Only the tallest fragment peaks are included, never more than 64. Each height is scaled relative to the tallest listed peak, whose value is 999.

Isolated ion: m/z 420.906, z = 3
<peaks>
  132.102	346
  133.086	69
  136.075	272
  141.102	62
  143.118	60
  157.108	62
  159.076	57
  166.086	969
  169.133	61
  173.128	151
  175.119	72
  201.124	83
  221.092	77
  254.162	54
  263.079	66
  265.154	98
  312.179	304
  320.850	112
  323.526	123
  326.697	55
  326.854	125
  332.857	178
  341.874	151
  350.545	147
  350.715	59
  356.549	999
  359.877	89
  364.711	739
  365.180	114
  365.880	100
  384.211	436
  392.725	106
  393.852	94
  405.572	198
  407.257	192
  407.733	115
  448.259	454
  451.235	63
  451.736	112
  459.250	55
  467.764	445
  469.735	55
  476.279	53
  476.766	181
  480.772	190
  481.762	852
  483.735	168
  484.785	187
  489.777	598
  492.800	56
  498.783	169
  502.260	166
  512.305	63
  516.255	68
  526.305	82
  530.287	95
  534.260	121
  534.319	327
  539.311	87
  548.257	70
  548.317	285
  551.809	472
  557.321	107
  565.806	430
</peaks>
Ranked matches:
1) RPRLEDKTVF (99%)
PTMs: none; Monoisotopic mass: 1259.6986 Da; Explained intensity: 25%; Cleavages seen: 6 of 9; Measured neutral mass: 1259.696 Da
Assignments: 166.09: y1; 265.15: y2; 254.16: b2; 326.70: b5²⁺; 384.21: b6²⁺; 448.26: b7²⁺; 498.78: b8²⁺; 548.32: b9²⁺; 489.78: b8-H2O²⁺; 539.31: b9-H2O²⁺

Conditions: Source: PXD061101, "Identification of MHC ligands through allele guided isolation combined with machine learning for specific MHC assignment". Sample origin: Homo sapiens. Conditions of this sample: strain: LP-1; material: cell line MHC class I immunopeptides; extract: 35% acetonitrile C18 elution. No enzymatic digestion preceded the measurement of these peptides. Note that the data were acquired on Q Exactive with HCD fragmentation.